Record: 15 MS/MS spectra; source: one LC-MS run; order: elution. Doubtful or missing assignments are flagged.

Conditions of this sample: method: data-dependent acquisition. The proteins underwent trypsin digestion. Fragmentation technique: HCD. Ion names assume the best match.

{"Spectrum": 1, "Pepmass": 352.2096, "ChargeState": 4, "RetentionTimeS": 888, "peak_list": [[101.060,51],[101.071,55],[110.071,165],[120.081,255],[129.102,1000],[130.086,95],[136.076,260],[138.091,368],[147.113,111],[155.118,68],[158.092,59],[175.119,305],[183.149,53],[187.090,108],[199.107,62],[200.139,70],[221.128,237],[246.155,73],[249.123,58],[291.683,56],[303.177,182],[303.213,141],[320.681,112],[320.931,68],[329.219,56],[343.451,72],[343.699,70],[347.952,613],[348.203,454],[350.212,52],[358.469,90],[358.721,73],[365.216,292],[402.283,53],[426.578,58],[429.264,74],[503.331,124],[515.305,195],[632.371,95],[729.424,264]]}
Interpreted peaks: y(1) +R (175.119), y(2) +K (303.213), y(3) +V (402.283), y(4) +T (503.331), y(5) +E (632.371), y(6) +P (729.424), y(6)++ (365.216), y(7)++ +K (429.264), y(9)++ +TA (515.305), y(11)+++ +TF (426.578), y(1)-NH3 (158.092), prec-NH3++++ (347.952), int. TVK (329.219), imm. F (120.081), prec-NH3++++ isotope (348.203)
Assignment: KTFTAKPETVKR [99%]
Molecular formula: C63H108N18O18 | Theoretical neutral mass: 1404.8089 Da | Mass error: +0.3 ppm | Cleavages seen: 9 of 11

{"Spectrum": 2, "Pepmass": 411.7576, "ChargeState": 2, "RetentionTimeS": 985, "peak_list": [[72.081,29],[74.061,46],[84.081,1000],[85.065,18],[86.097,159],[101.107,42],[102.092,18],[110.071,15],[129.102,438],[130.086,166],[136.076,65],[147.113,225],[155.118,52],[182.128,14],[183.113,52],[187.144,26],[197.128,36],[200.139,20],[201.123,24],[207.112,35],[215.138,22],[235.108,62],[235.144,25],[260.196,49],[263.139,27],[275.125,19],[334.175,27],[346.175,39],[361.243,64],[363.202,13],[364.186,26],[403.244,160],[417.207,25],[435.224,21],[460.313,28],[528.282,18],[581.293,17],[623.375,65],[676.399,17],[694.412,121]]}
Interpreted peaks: y(1) +K (147.113), y(2) +L (260.196), y(3) +T (361.243), y(4) +V (460.313), y(5) +Y (623.375), y(6) +A (694.412), b(2) +KA (200.139), b(3) +Y (363.202), b(6) +VTL (676.399), y(1)-H2O (129.102), y(1)-NH3 (130.086), b(2)-H2O (182.128), b(2)-NH3 (183.113), b(3)-NH3 (346.175), a(1) (101.107), prec-NH3++ (403.244), int. AYV (334.175), int. YVT (364.186), int. AYVT (435.224), imm. V (72.081), imm. T (74.061), imm. K-NH3 (84.081), imm. L/I (86.097), imm. Y (136.076)
Assignment: KAYVTLK [99%]
Molecular formula: C39H67N9O10 | Theoretical neutral mass: 821.5011 Da | Mass error: -0.5 ppm | Cleavages seen: 6 of 6

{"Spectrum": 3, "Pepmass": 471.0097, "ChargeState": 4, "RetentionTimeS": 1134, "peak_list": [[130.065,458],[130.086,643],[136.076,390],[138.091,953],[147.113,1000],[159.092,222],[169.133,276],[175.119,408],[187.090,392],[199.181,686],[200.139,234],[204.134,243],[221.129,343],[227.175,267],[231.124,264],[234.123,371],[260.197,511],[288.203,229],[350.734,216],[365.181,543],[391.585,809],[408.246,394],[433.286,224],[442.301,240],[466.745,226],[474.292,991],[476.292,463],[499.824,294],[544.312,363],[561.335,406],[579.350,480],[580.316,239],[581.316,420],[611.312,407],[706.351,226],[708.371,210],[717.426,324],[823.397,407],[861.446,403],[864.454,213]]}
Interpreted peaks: y(1) +K (147.113), y(2) +G (204.134), y(5) +QTK (561.335), y(7) +GV (717.426), b(11)++ (611.312), y(1)-NH3 (130.086), y(5)-NH3 (544.312), a(2) (234.123), imm. W (159.092)
Assignment: NFGKHPVTPWGVQTKGK [90%]
Molecular formula: C87H133N25O22 | Theoretical neutral mass: 1880.0057 Da | Mass error: +2.1 ppm | Cleavages seen: 5 of 16

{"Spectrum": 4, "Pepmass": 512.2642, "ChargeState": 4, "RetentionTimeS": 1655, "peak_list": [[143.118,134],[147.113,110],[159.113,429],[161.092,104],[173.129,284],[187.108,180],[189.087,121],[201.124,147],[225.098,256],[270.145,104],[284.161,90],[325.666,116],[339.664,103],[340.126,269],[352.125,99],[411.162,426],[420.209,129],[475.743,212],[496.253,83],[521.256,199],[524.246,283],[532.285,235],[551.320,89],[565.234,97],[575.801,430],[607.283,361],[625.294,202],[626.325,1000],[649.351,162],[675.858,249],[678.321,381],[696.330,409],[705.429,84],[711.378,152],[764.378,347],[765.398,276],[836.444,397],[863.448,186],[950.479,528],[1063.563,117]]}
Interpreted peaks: y(1) +K (147.113), y(4) +SGE (420.209), y(5) +T (521.256), y(6) +K (649.351), y(7) +D (764.378), y(8) +V (863.448), y(9) +S (950.479), y(9)++ (475.743), y(10) +L (1063.563), y(10)++ (532.285), y(11)++ +S (575.801), y(12)++ +T (626.325), y(13)++ +V (675.858), y(14)++ +A (711.378), b(2) +SH (225.098), b(3) +D (340.126), b(4) +A (411.162), b(5) +L (524.246), b(6) +T (625.294), b(7) +A (696.330), b(6)-H2O (607.283), b(7)-H2O (678.321), b(7)-H2O++ (339.664), a(5) (496.253), int. SV-CO (159.113), int. TS-CO (161.092), int. VT-CO (173.129), int. SV (187.108), int. TS (189.087), int. VT (201.124)
Assignment: SHDALTAVTSLSVDKTSGEK [99%]
Molecular formula: C85H144N24O34 | Theoretical neutral mass: 2045.0277 Da | Mass error: +0.0 ppm | Cleavages seen: 16 of 19

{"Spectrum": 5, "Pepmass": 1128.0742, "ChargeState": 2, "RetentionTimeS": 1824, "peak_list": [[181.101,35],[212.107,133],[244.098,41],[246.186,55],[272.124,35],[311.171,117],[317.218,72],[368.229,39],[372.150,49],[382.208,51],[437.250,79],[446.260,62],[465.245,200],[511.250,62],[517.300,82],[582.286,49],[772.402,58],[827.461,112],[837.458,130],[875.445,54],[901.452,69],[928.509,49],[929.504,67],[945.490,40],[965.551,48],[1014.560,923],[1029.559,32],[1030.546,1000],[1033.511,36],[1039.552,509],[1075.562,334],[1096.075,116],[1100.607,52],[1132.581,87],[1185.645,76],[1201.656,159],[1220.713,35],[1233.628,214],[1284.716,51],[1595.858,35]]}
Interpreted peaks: y(8) (901.452), y(9) +K (1029.559), y(12) +AAI (1284.716), b(3) +AGD (244.098), b(4) +Q (372.150), y(8)-CH4SO (837.458), y(9)-CH4SO (965.551), y(12)-CH4SO (1220.713), prec-CH4SO++ (1096.075)
Assignment: AGDQIQSGVDAAIKPGNTLPM(ox)R [55%]

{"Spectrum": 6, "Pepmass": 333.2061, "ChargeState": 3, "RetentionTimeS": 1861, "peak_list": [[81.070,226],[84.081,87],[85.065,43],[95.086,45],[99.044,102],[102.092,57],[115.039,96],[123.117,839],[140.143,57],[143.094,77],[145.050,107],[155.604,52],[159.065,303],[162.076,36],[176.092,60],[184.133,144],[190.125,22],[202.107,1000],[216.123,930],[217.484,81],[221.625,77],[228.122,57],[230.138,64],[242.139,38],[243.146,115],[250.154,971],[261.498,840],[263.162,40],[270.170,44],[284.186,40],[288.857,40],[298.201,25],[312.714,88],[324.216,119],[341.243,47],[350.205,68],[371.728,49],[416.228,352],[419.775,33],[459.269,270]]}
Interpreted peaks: b(5)++ (250.154)
Assignment: SRAALPARR [60%]

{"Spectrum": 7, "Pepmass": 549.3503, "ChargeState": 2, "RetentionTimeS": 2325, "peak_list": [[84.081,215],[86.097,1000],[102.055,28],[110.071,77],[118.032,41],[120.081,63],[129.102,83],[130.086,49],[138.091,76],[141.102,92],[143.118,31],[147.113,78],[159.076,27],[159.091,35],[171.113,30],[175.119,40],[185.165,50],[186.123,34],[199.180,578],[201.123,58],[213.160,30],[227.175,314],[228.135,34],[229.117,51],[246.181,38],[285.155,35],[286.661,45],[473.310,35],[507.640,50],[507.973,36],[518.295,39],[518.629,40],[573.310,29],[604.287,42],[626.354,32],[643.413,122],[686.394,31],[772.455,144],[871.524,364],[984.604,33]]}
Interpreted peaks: y(1) +K (147.113), y(2) +V (246.181), y(4) +NL (473.310), y(6) +GI (643.413), y(7) +E (772.455), y(8) +V (871.524), y(9) +I (984.604), b(2) +II (227.175), y(1)-H2O (129.102), y(1)-NH3 (130.086), a(2) (199.180), int. GI-CO (143.118), int. GI (171.113), int. IV-CO (185.165), int. VE-CO (201.123), int. IV (213.160), int. IN (228.135), int. VE (229.117), int. GIN (285.155), imm. K-NH3 (84.081), imm. L/I (86.097), imm. E (102.055)
Assignment: IIVEGINLVK [99%]
Molecular formula: C51H92N12O14 | Theoretical neutral mass: 1096.6856 Da | Mass error: +0.4 ppm | Cleavages seen: 7 of 9

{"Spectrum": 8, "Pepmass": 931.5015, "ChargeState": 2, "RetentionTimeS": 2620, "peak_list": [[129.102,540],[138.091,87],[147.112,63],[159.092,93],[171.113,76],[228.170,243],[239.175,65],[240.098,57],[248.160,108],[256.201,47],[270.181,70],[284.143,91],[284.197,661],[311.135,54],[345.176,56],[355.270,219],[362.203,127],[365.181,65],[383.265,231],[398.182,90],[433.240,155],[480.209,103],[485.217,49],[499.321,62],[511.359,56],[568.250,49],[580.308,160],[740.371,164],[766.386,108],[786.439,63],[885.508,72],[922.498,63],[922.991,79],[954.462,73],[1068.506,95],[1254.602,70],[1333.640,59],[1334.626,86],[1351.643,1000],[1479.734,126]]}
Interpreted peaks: y(1) +K (147.112), y(2) +T (248.160), y(3) +N (362.203), y(4) +A (433.240), y(5) +F (580.308), y(6) +W (766.386), y(8) +ST (954.462), y(9) +N (1068.506), y(11) +PW (1351.643), y(12) +K (1479.734), y(12)++ (740.371), b(2) +LG (171.113), b(3) +I (284.197), b(4) +V (383.265), b(5) +K (511.359), y(1)-H2O (129.102), y(3)-NH3 (345.176), y(11)-H2O (1333.640), y(11)-NH3 (1334.626), a(3) (256.201), a(4) (355.270), prec-H2O++ (922.498), prec-NH3++ (922.991), int. VK (228.170), int. GIV (270.181), int. PWN (398.182), int. PWNS (485.217), imm. W (159.092)
Assignment: LGIVKPWNSTWFANTK [99%]
Molecular formula: C89H132N22O22 | Theoretical neutral mass: 1860.9887 Da | Mass error: -0.1 ppm | Cleavages seen: 12 of 15

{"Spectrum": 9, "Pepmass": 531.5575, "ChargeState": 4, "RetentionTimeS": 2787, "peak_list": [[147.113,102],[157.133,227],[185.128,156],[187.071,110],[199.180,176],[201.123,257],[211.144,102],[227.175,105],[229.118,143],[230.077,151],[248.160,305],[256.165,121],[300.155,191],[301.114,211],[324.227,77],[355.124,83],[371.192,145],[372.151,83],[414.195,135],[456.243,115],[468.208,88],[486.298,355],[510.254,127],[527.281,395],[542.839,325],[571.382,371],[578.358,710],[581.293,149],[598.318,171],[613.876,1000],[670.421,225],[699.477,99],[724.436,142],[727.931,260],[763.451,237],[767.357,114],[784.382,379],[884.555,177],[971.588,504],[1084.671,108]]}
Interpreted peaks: y(1) +K (147.113), y(2) +T (248.160), y(5) +PLI (571.382), y(6) +K (699.477), y(8) +GQ (884.555), y(9) +S (971.588), y(9)++ (486.298), y(10) +I (1084.671), y(10)++ (542.839), y(11)++ +A (578.358), y(12)++ +A (613.876), y(13)++ +L (670.421), y(14)++ +D (727.931), y(15)++ +A (763.451), b(2) +LL (227.175), b(4) +DN (456.243), b(5) +A (527.281), b(6) +A (598.318), b(8) +AD (784.382), b(5)-NH3 (510.254), b(6)-NH3 (581.293), b(8)-NH3 (767.357), a(2) (199.180), int. LA-CO (157.133), int. LA (185.128), int. AD (187.071), int. IS (201.123), int. PL (211.144), int. LD (229.118), int. DN (230.077), int. LAA (256.165), int. ADL (300.155), int. DNA (301.114), int. PLI (324.227), int. AADL (371.192), int. DNAA (372.151), int. LDNA (414.195)
Assignment: LLDNAAADLAAISGQKPLITK [99%]
Molecular formula: C94H163N25O30 | Theoretical neutral mass: 2122.1998 Da | Mass error: +0.5 ppm | Cleavages seen: 15 of 20

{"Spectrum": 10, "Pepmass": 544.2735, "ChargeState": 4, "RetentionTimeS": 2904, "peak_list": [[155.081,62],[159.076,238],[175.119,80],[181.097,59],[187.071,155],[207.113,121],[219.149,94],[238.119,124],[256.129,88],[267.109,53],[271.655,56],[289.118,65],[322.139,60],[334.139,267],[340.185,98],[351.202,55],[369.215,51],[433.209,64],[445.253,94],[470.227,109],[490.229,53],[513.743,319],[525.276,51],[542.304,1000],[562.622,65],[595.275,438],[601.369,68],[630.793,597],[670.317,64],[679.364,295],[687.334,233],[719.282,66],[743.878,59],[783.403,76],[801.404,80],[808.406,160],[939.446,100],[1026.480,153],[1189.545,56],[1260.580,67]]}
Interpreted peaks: y(1) +R (175.119), y(5) (445.253), y(6) +P (542.304), y(6)++ (271.655), y(7) +H (679.364), y(7)++ (340.185), y(8) +E (808.406), y(9) +M (939.446), y(9)++ (470.227), y(10) +S (1026.480), y(10)++ (513.743), y(11) +Y (1189.545), y(11)++ (595.275), y(12) +A (1260.580), y(12)++ (630.793), y(13)++ +I (687.334), y(14)++ +L (743.878), b(2) +DA (187.071), b(3) +F (334.139), b(4) +V (433.209), b(5) +G (490.229), y(6)-NH3 (525.276), b(7)-H2O (670.317), b(8)-H2O (783.403), a(2) (159.076), int. GP (155.081), int. GPT-H2O (238.119), int. GPT (256.129), int. EH (267.109), int. AYS (322.139), int. GPTL (369.215)
Assignment: DAFVGPTLIAYSMEHPGAAAR [99%]
Molecular formula: C97H148N26O29S | Theoretical neutral mass: 2173.0626 Da | Mass error: +1.0 ppm | Cleavages seen: 15 of 20

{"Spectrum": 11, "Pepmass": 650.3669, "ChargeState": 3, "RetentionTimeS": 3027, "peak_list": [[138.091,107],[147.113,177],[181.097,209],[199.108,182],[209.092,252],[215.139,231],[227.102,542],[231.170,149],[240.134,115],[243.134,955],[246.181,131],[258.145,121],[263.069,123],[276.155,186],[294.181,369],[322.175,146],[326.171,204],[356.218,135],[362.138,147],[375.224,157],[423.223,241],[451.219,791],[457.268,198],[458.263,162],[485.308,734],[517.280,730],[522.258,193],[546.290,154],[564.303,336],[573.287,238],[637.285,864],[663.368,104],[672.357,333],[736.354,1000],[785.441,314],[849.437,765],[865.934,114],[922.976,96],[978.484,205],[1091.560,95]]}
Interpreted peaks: no ion series assigned
Assignment: no reliable match

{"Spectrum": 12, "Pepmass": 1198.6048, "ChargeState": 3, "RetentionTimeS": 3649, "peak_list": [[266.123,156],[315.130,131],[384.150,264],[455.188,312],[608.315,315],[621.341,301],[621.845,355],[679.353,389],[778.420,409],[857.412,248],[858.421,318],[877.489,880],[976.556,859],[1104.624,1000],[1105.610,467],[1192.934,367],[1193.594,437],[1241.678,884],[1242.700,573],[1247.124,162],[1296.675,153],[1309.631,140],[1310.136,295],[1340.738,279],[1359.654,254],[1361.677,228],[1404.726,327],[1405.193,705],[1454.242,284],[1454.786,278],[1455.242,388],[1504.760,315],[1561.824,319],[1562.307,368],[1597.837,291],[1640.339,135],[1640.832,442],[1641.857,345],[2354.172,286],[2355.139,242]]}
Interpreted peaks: y(6) (608.315), y(7) +A (679.353), y(8) +V (778.420), y(9) +V (877.489), y(10) +V (976.556), y(11) +Q (1104.624), y(12) +H (1241.678), y(12)++ (621.341), y(13) +V (1340.738), y(24)++ (1296.675), y(27)++ +VSE (1454.242), y(28)++ +T (1504.760), y(31)++ +SAL (1640.339), b(3) +DAQ (315.130), b(24)++ (1309.631), b(4)-H2O (384.150), b(5)-H2O (455.188), prec-NH3+++ (1192.934), int. HQ (266.123), y(12)++ isotope (621.845), b(24)++ isotope (1310.136), y(31)++ isotope (1640.832)
Assignment: DAQSALTVSETTFGRDFNEALVHQVVVAYAAGAR [90%]
Molecular formula: C157H245N45O52 | Theoretical neutral mass: 3592.7910 Da | Mass error: +0.4 ppm | Cleavages seen: 12 of 33

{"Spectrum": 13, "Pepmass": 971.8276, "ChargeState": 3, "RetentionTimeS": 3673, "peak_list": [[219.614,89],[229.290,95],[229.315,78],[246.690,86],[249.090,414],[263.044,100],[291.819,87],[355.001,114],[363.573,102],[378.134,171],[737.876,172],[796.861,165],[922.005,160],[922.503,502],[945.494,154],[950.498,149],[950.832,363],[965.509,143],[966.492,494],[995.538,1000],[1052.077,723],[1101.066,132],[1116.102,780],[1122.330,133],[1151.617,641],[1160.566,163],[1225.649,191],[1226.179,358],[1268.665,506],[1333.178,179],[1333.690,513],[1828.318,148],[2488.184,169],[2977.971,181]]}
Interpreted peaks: y(16)++ (922.005), y(17)++ +F (995.538), y(18)++ +L (1052.077), y(19)++ +Q (1116.102), y(20)++ +A (1151.617), y(22)++ +SF (1268.665), y(23)++ +E (1333.178), b(2) +M(ox)T (249.090), b(3) +E (378.134), prec-CH4SO+++ (950.498), prec-CH4SO+++ isotope (950.832), y(23)++ isotope (1333.690)
Assignment: M(ox)TESFAQLFEESLKEIETRPGSIVR [90%]
Molecular formula: C127H205N33O43S | Theoretical neutral mass: 2912.4590 Da | Mass error: +0.7 ppm | Cleavages seen: 7 of 24

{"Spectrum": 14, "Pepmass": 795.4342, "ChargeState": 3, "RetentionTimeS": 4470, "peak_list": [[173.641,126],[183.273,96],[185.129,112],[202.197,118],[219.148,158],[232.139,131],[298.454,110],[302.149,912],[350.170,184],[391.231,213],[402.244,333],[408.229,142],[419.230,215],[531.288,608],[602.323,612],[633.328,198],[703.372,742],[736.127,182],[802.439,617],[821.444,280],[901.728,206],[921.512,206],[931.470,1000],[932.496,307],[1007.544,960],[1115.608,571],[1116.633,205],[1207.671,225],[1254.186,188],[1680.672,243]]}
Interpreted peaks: y(2) +GR (232.139), y(4) +GI (402.244), y(5) +E (531.288), y(6) +A (602.323), y(7) +T (703.372), y(8) +V (802.439), y(9) +E (931.470), y(11) +AI (1115.608), b(4) (419.230), b(6) +VD (633.328), b(3)-H2O (302.149), a(4) (391.231), int. AI (185.129)
Assignment: ATFVVDPQGIIQAIEVTAEGIGR [90%]
Molecular formula: C106H174N28O34 | Theoretical neutral mass: 2383.2747 Da | Mass error: +2.5 ppm | Cleavages seen: 10 of 22

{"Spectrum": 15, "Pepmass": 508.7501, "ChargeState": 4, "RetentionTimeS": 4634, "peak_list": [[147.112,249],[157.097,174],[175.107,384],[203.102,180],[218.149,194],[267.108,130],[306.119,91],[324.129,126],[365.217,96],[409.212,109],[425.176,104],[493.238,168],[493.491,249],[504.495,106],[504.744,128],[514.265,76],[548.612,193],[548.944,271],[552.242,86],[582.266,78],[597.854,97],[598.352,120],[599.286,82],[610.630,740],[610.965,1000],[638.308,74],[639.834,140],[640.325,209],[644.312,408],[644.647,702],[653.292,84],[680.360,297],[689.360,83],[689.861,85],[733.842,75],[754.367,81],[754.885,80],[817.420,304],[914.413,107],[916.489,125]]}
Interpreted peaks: y(1) +K (147.112), y(2) +A (218.149), y(3) +F (365.217), y(6) +SEV (680.360), y(7) +H (817.420), y(7)++ (409.212), y(8) +V (916.489), y(12)++ (689.360), y(14)+++ +HE (548.612), y(16)+++ +GE (610.630), y(17)+++ +T (644.312), b(2) +TT (203.102), y(9)-NH3++ (514.265), a(2) (175.107), prec-NH3++++ (504.495), int. EH (267.108), int. GEH-H2O (306.119), int. GEH (324.129), int. TGEH (425.176), prec-NH3++++ isotope (504.744), y(14)+++ isotope (548.944), y(16)+++ isotope (610.965), y(17)+++ isotope (644.647), y(12)++ isotope (689.861)
Assignment: TTGEHEVSFQVHSEVFAK [99%]
Molecular formula: C90H134N24O30 | Theoretical neutral mass: 2030.9698 Da | Mass error: +0.7 ppm | Cleavages seen: 10 of 17